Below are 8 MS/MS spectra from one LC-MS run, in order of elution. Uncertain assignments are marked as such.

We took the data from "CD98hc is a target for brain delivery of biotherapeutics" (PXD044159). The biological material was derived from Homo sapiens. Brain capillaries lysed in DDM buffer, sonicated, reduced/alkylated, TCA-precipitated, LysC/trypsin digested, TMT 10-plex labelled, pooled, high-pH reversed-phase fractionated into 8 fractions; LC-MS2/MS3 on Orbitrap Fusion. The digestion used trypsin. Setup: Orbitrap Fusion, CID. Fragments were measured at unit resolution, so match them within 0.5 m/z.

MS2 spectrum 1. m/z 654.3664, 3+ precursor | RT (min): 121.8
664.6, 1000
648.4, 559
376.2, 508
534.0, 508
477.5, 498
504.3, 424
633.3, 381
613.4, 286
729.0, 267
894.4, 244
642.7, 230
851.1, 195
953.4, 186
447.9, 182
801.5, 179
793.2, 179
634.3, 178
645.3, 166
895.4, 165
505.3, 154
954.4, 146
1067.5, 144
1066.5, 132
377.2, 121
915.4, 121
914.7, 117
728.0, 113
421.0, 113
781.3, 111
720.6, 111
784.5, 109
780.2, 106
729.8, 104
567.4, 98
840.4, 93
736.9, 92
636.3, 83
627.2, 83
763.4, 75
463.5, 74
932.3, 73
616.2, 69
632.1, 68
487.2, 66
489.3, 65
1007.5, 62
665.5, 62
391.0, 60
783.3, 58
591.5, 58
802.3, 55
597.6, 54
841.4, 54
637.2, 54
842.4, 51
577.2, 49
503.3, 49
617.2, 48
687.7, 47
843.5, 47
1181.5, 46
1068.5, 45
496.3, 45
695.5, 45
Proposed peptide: [TMT6plex]-GDGPVQ[Deamidated]GIINFEQK[TMT6plex]
Confidence in the match: low
Not ruled out: [TMT6plex]-GDGPVQGIINFEQK[TMT6plex] isolated at M+1 (very low); [TMT6plex]-GDGPVQGIINFEQ[Deamidated]K[TMT6plex] (very low); [TMT6plex]-GDGPVQGIIN[Deamidated]FEQK[TMT6plex] (very low)
Organism: Homo sapiens | Neutral mass: 1960.077 Da
Ion assignments (top candidate):
664.6, 1000 <b11(2+)>
648.4, 559 <precursor-H2O(3+)>
376.2, 508 <y1>
534.0, 508 <b9(2+)>
477.5, 498 <b8(2+)>
504.3, 424 <y2>
633.3, 381 <y3>
613.4, 286 <n/a>
729.0, 267 <n/a>
894.4, 244 <y5>
642.7, 230 <n/a>
851.1, 195 <n/a>
953.4, 186 <n/a>
447.9, 182 <y5(2+)>
801.5, 179 <n/a>
793.2, 179 <b13(2+)>
634.3, 178 <y3 isotope>
645.3, 166 <n/a>
895.4, 165 <y5 isotope>
505.3, 154 <y2 isotope>
954.4, 146 <n/a>
1067.5, 144 <b9>
1066.5, 132 <n/a>
377.2, 121 <y1 isotope>
915.4, 121 <n/a>
914.7, 117 <n/a>
728.0, 113 <n/a>
421.0, 113 <n/a>
781.3, 111 <n/a>
720.6, 111 <n/a>
784.5, 109 <b13-H2O(2+) or b6>
780.2, 106 <y4 or y12(2+)>
729.8, 104 <b12(2+)>
567.4, 98 <n/a>
840.4, 93 <n/a>
736.9, 92 <n/a>
636.3, 83 <n/a>
627.2, 83 <n/a>
763.4, 75 <y4-NH3>
463.5, 74 <n/a>
932.3, 73 <n/a>
616.2, 69 <y3-NH3>
632.1, 68 <n/a>
487.2, 66 <y2-NH3>
489.3, 65 <n/a>
1007.5, 62 <y6>
665.5, 62 <n/a>
391.0, 60 <n/a>
783.3, 58 <n/a>
591.5, 58 <b10(2+)>
802.3, 55 <n/a>
597.6, 54 <n/a>
841.4, 54 <b7>
637.2, 54 <n/a>
842.4, 51 <n/a>
577.2, 49 <n/a>
503.3, 49 <n/a>
617.2, 48 <n/a>
687.7, 47 <n/a>
843.5, 47 <n/a>
1181.5, 46 <b10>
1068.5, 45 <b9 isotope>
496.3, 45 <n/a>
695.5, 45 <n/a>

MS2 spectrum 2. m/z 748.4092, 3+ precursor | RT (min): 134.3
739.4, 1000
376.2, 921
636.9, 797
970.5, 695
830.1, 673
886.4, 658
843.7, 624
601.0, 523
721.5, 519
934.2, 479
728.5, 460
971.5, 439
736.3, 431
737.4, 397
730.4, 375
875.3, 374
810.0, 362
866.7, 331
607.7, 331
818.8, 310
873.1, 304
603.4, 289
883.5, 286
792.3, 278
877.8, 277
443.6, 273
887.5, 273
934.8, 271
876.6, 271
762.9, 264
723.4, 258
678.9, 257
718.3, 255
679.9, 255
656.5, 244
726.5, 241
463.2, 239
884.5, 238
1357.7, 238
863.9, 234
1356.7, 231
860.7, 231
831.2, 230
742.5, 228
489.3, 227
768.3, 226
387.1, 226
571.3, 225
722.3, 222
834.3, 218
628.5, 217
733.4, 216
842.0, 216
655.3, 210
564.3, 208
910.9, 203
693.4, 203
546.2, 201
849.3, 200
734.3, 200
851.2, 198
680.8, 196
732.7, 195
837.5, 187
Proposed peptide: [TMT6plex]-ALQLLDSPC[Carbamidomethyl]EPADGGLK[TMT6plex] isolated at M+1
Confidence in the match: high
Calculated mass: 2241.2081 Da | Organism: Homo sapiens | Neutral mass: 2242.206 Da (M+1 peak)
Ion assignments:
739.4, 1000 <n/a>
376.2, 921 <y1>
636.9, 797 <y10(2+)>
970.5, 695 <b7>
830.1, 673 <n/a>
886.4, 658 <y7>
843.7, 624 <n/a>
601.0, 523 <n/a>
721.5, 519 <n/a>
934.2, 479 <b16(2+)>
728.5, 460 <n/a>
971.5, 439 <n/a>
736.3, 431 <n/a>
737.4, 397 <n/a>
730.4, 375 <n/a>
875.3, 374 <n/a>
810.0, 362 <n/a>
866.7, 331 <n/a>
607.7, 331 <n/a>
818.8, 310 <n/a>
873.1, 304 <n/a>
603.4, 289 <y4>
883.5, 286 <b6>
792.3, 278 <n/a>
877.8, 277 <n/a>
443.6, 273 <n/a>
887.5, 273 <y7 isotope>
934.8, 271 <n/a>
876.6, 271 <n/a>
762.9, 264 <b12(2+)>
723.4, 258 <n/a>
678.9, 257 <b10(2+)>
718.3, 255 <y5>
679.9, 255 <n/a>
656.5, 244 <n/a>
726.5, 241 <n/a>
463.2, 239 <n/a>
884.5, 238 <n/a>
1357.7, 238 <b10 isotope>
863.9, 234 <n/a>
1356.7, 231 <b10>
860.7, 231 <n/a>
831.2, 230 <n/a>
742.5, 228 <n/a>
489.3, 227 <y2>
768.3, 226 <n/a>
387.1, 226 <n/a>
571.3, 225 <n/a>
722.3, 222 <n/a>
834.3, 218 <n/a>
628.5, 217 <n/a>
733.4, 216 <n/a>
842.0, 216 <y14-H2O(2+)>
655.3, 210 <b4>
564.3, 208 <n/a>
910.9, 203 <n/a>
693.4, 203 <n/a>
546.2, 201 <y3>
849.3, 200 <b14(2+)>
734.3, 200 <n/a>
851.2, 198 <y14(2+)>
680.8, 196 <n/a>
732.7, 195 <n/a>
837.5, 187 <n/a>

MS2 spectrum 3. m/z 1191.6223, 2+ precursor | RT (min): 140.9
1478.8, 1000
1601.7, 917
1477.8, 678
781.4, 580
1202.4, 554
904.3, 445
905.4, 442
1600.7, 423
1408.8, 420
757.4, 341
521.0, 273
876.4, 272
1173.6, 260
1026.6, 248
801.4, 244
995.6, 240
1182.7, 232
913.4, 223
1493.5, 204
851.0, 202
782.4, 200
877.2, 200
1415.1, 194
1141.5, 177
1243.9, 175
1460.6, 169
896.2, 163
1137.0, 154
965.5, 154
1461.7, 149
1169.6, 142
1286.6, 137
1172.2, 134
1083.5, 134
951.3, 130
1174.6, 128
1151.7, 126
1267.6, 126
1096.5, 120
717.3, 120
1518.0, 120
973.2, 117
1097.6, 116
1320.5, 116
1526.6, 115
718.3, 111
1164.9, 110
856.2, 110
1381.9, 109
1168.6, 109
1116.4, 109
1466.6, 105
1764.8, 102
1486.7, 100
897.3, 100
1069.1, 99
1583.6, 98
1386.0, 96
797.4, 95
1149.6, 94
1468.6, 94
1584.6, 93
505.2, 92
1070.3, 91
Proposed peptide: [TMT6plex]-ETGSGGWPN[Deamidated]GLTVDYLEK[TMT6plex]
Confidence in the match: medium
Neutral mass: 2381.230 Da
Ion assignments:
1478.8, 1000 <y11>
1601.7, 917 <b14>
1477.8, 678 <n/a>
781.4, 580 <y4>
1202.4, 554 <n/a>
904.3, 445 <b7>
905.4, 442 <n/a>
1600.7, 423 <n/a>
1408.8, 420 <n/a>
757.4, 341 <n/a>
521.0, 273 <n/a>
876.4, 272 <a7>
1173.6, 260 <b10>
1026.6, 248 <n/a>
801.4, 244 <n/a>
995.6, 240 <y6>
1182.7, 232 <precursor-H2O(2+)>
913.4, 223 <n/a>
1493.5, 204 <n/a>
851.0, 202 <n/a>
782.4, 200 <y4 isotope>
877.2, 200 <n/a>
1415.1, 194 <n/a>
1141.5, 177 <n/a>
1243.9, 175 <n/a>
1460.6, 169 <n/a>
896.2, 163 <y5>
1137.0, 154 <n/a>
965.5, 154 <n/a>
1461.7, 149 <n/a>
1169.6, 142 <n/a>
1286.6, 137 <b11>
1172.2, 134 <n/a>
1083.5, 134 <n/a>
951.3, 130 <n/a>
1174.6, 128 <b10 isotope>
1151.7, 126 <n/a>
1267.6, 126 <n/a>
1096.5, 120 <y7>
717.3, 120 <n/a>
1518.0, 120 <n/a>
973.2, 117 <n/a>
1097.6, 116 <n/a>
1320.5, 116 <n/a>
1526.6, 115 <n/a>
718.3, 111 <n/a>
1164.9, 110 <n/a>
856.2, 110 <n/a>
1381.9, 109 <y10>
1168.6, 109 <n/a>
1116.4, 109 <b9>
1466.6, 105 <n/a>
1764.8, 102 <b15>
1486.7, 100 <b13>
897.3, 100 <y5 isotope>
1069.1, 99 <n/a>
1583.6, 98 <b14-H2O>
1386.0, 96 <n/a>
797.4, 95 <n/a>
1149.6, 94 <n/a>
1468.6, 94 <b13-H2O>
1584.6, 93 <b14-H2O isotope>
505.2, 92 <y2>
1070.3, 91 <n/a>

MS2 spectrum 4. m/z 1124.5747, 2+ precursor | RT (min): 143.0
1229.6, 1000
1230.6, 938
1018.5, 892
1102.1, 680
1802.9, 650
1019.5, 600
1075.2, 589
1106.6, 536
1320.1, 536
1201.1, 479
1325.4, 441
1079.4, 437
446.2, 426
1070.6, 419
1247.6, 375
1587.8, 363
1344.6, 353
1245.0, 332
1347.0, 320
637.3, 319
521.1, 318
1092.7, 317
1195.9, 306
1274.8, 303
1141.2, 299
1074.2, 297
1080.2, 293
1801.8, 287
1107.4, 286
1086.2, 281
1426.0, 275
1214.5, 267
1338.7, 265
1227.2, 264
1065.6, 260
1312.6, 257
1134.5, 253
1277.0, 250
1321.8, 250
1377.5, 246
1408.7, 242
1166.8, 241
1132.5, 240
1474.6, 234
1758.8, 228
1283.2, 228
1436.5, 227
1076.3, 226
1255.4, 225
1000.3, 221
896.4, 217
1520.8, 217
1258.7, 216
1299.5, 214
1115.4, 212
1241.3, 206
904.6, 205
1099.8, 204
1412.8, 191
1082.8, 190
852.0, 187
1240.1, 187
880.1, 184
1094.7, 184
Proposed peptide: [TMT6plex]-TDSQ[Deamidated]LEDLGYC[Carbamidomethyl]VFNK[TMT6plex]
Confidence in the match: very low
Not ruled out: [TMT6plex]-TDSQLEDLGYC[Carbamidomethyl]VFNK[TMT6plex] isolated at M+1 (very low)
Neutral mass: 2247.135 Da
Ion assignments (top candidate):
1229.6, 1000 <y8>
1230.6, 938 <y8 isotope>
1018.5, 892 <n/a>
1102.1, 680 <n/a>
1802.9, 650 <y13>
1019.5, 600 <n/a>
1075.2, 589 <n/a>
1106.6, 536 <n/a>
1320.1, 536 <n/a>
1201.1, 479 <n/a>
1325.4, 441 <n/a>
1079.4, 437 <n/a>
446.2, 426 <b2>
1070.6, 419 <n/a>
1247.6, 375 <n/a>
1587.8, 363 <n/a>
1344.6, 353 <y9>
1245.0, 332 <n/a>
1347.0, 320 <n/a>
637.3, 319 <y3>
521.1, 318 <n/a>
1092.7, 317 <n/a>
1195.9, 306 <n/a>
1274.8, 303 <n/a>
1141.2, 299 <n/a>
1074.2, 297 <n/a>
1080.2, 293 <n/a>
1801.8, 287 <n/a>
1107.4, 286 <n/a>
1086.2, 281 <n/a>
1426.0, 275 <n/a>
1214.5, 267 <n/a>
1338.7, 265 <n/a>
1227.2, 264 <n/a>
1065.6, 260 <n/a>
1312.6, 257 <n/a>
1134.5, 253 <n/a>
1277.0, 250 <n/a>
1321.8, 250 <n/a>
1377.5, 246 <n/a>
1408.7, 242 <n/a>
1166.8, 241 <n/a>
1132.5, 240 <b8>
1474.6, 234 <n/a>
1758.8, 228 <b13>
1283.2, 228 <n/a>
1436.5, 227 <n/a>
1076.3, 226 <n/a>
1255.4, 225 <n/a>
1000.3, 221 <n/a>
896.4, 217 <y5>
1520.8, 217 <n/a>
1258.7, 216 <n/a>
1299.5, 214 <n/a>
1115.4, 212 <n/a>
1241.3, 206 <n/a>
904.6, 205 <n/a>
1099.8, 204 <n/a>
1412.8, 191 <n/a>
1082.8, 190 <n/a>
852.0, 187 <n/a>
1240.1, 187 <n/a>
880.1, 184 <n/a>
1094.7, 184 <n/a>

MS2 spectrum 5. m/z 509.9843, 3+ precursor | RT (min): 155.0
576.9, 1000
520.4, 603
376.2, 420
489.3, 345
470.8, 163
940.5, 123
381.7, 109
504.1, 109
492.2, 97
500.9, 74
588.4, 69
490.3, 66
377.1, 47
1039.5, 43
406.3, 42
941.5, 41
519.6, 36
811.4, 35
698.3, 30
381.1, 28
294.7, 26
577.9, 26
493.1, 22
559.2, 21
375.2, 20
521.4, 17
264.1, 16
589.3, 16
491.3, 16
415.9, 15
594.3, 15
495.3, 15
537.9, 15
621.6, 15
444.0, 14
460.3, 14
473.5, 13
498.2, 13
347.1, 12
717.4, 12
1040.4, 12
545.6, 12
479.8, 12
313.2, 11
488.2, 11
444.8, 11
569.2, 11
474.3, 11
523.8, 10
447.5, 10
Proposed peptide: [TMT6plex]-PLEELEVLK[TMT6plex]
Confidence in the match: high
Calculated mass: 1526.9325 Da | Organism: Homo sapiens | Neutral mass: 1526.931 Da
Ion assignments:
576.9, 1000 <b8(2+)>
520.4, 603 <b7(2+)>
376.2, 420 <y1>
489.3, 345 <y2>
470.8, 163 <b6(2+)>
940.5, 123 <b6>
381.7, 109 <n/a>
504.1, 109 <precursor-H2O(3+)>
492.2, 97 <n/a>
500.9, 74 <n/a>
588.4, 69 <y3>
490.3, 66 <y2 isotope>
377.1, 47 <y1 isotope>
1039.5, 43 <b7>
406.3, 42 <b5(2+)>
941.5, 41 <b6 isotope>
519.6, 36 <n/a>
811.4, 35 <b5>
698.3, 30 <b4>
381.1, 28 <n/a>
294.7, 26 <y3(2+)>
577.9, 26 <n/a>
493.1, 22 <n/a>
559.2, 21 <n/a>
375.2, 20 <n/a>
521.4, 17 <n/a>
264.1, 16 <n/a>
589.3, 16 <y3 isotope>
491.3, 16 <n/a>
415.9, 15 <n/a>
594.3, 15 <n/a>
495.3, 15 <n/a>
537.9, 15 <n/a>
621.6, 15 <n/a>
444.0, 14 <n/a>
460.3, 14 <n/a>
473.5, 13 <n/a>
498.2, 13 <n/a>
347.1, 12 <n/a>
717.4, 12 <y4>
1040.4, 12 <b7 isotope>
545.6, 12 <n/a>
479.8, 12 <n/a>
313.2, 11 <n/a>
488.2, 11 <n/a>
444.8, 11 <n/a>
569.2, 11 <n/a>
474.3, 11 <n/a>
523.8, 10 <n/a>
447.5, 10 <n/a>

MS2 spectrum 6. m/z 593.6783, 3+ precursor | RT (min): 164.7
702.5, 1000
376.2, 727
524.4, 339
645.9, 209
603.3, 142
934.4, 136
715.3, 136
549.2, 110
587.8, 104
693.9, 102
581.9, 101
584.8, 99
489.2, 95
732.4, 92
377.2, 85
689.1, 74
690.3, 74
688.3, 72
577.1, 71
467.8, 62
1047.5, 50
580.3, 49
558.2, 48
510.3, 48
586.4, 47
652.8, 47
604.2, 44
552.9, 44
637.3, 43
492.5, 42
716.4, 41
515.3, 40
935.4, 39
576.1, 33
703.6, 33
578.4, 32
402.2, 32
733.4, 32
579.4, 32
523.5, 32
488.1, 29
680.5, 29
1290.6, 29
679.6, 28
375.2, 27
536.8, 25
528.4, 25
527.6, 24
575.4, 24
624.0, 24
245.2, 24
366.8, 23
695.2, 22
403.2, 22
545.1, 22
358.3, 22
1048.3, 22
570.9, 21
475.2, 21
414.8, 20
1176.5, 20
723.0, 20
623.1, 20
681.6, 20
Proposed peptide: HVLNLLDEIENIK[TMT6plex]
Confidence in the match: high
Calculated mass: 1778.0141 Da | Organism: Homo sapiens | Neutral mass: 1778.013 Da
Ion assignments:
702.5, 1000 <b12(2+)>
376.2, 727 <y1>
524.4, 339 <b9(2+)>
645.9, 209 <b11(2+)>
603.3, 142 <y3>
934.4, 136 <b8>
715.3, 136 <y10(2+) or y4-NH3>
549.2, 110 <n/a>
587.8, 104 <precursor-H2O(3+)>
693.9, 102 <n/a>
581.9, 101 <n/a>
584.8, 99 <n/a>
489.2, 95 <y2>
732.4, 92 <y4>
377.2, 85 <y1 isotope>
689.1, 74 <n/a>
690.3, 74 <n/a>
688.3, 72 <n/a>
577.1, 71 <n/a>
467.8, 62 <b8(2+)>
1047.5, 50 <b9>
580.3, 49 <n/a>
558.2, 48 <n/a>
510.3, 48 <n/a>
586.4, 47 <n/a>
652.8, 47 <n/a>
604.2, 44 <y3 isotope>
552.9, 44 <n/a>
637.3, 43 <n/a>
492.5, 42 <n/a>
716.4, 41 <n/a>
515.3, 40 <n/a>
935.4, 39 <b8 isotope>
576.1, 33 <n/a>
703.6, 33 <n/a>
578.4, 32 <n/a>
402.2, 32 <n/a>
733.4, 32 <y4 isotope>
579.4, 32 <n/a>
523.5, 32 <n/a>
488.1, 29 <n/a>
680.5, 29 <n/a>
1290.6, 29 <b11>
679.6, 28 <n/a>
375.2, 27 <n/a>
536.8, 25 <n/a>
528.4, 25 <n/a>
527.6, 24 <n/a>
575.4, 24 <n/a>
624.0, 24 <n/a>
245.2, 24 <y2(2+)>
366.8, 23 <n/a>
695.2, 22 <n/a>
403.2, 22 <n/a>
545.1, 22 <n/a>
358.3, 22 <n/a>
1048.3, 22 <b9 isotope>
570.9, 21 <n/a>
475.2, 21 <n/a>
414.8, 20 <n/a>
1176.5, 20 <b10>
723.0, 20 <n/a>
623.1, 20 <n/a>
681.6, 20 <n/a>

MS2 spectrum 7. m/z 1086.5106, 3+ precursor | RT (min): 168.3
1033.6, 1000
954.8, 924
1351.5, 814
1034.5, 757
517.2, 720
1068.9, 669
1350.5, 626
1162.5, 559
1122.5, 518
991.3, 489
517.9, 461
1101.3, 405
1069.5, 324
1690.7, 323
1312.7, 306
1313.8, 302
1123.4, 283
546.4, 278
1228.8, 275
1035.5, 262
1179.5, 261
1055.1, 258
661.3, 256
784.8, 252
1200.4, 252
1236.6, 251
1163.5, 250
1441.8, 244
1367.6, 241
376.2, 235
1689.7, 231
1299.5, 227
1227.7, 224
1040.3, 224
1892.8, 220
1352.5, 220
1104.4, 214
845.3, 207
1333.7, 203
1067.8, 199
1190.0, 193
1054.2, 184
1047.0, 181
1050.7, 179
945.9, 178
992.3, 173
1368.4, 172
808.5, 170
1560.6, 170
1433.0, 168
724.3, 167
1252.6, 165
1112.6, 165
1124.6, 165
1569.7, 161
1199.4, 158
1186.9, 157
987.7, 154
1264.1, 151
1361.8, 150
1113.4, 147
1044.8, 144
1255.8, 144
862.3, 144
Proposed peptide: unidentified
Neutral mass: 3256.510 Da

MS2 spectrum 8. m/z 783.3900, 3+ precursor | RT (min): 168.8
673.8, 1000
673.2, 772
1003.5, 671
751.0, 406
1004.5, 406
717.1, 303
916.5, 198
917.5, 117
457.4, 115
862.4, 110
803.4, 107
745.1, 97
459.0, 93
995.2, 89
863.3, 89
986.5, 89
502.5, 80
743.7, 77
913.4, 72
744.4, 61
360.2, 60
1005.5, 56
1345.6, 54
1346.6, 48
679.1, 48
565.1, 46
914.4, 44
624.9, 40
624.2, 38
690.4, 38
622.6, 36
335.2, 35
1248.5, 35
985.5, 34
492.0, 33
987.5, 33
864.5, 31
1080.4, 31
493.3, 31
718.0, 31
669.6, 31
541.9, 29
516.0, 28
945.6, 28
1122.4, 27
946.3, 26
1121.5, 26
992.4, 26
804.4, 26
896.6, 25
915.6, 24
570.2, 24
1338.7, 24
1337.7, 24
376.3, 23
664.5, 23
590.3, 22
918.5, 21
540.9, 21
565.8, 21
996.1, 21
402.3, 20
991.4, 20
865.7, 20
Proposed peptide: [TMT6plex]-SPFEIISPPAS[Phospho]PPEMVGQR
Confidence in the match: high
Calculated mass: 2347.1486 Da | Organism: Homo sapiens | Neutral mass: 2347.148 Da
Ion assignments:
673.8, 1000 <y12(2+)>
673.2, 772 <n/a>
1003.5, 671 <b7>
751.0, 406 <precursor-H3PO4(3+)>
1004.5, 406 <b7 isotope>
717.1, 303 <y13(2+)>
916.5, 198 <b6>
917.5, 117 <b6 isotope>
457.4, 115 <y8(2+)>
862.4, 110 <n/a>
803.4, 107 <b5>
745.1, 97 <n/a>
459.0, 93 <b6(2+)>
995.2, 89 <b16(2+)>
863.3, 89 <n/a>
986.5, 89 <n/a>
502.5, 80 <n/a>
743.7, 77 <n/a>
913.4, 72 <y8>
744.4, 61 <n/a>
360.2, 60 <y3>
1005.5, 56 <n/a>
1345.6, 54 <y12>
1346.6, 48 <y12 isotope>
679.1, 48 <n/a>
565.1, 46 <n/a>
914.4, 44 <y8 isotope>
624.9, 40 <n/a>
624.2, 38 <n/a>
690.4, 38 <b4>
622.6, 36 <n/a>
335.2, 35 <n/a>
1248.5, 35 <y11>
985.5, 34 <b7-H2O>
492.0, 33 <n/a>
987.5, 33 <n/a>
864.5, 31 <n/a>
1080.4, 31 <y9>
493.3, 31 <n/a>
718.0, 31 <n/a>
669.6, 31 <b11-H3PO4(2+)>
541.9, 29 <n/a>
516.0, 28 <n/a>
945.6, 28 <b15(2+)>
1122.4, 27 <n/a>
946.3, 26 <n/a>
1121.5, 26 <n/a>
992.4, 26 <n/a>
804.4, 26 <b5 isotope>
896.6, 25 <n/a>
915.6, 24 <n/a>
570.2, 24 <n/a>
1338.7, 24 <b11-H3PO4 isotope>
1337.7, 24 <b11-H3PO4>
376.3, 23 <n/a>
664.5, 23 <n/a>
590.3, 22 <n/a>
918.5, 21 <n/a>
540.9, 21 <y9(2+)>
565.8, 21 <n/a>
996.1, 21 <n/a>
402.3, 20 <n/a>
991.4, 20 <n/a>
865.7, 20 <n/a>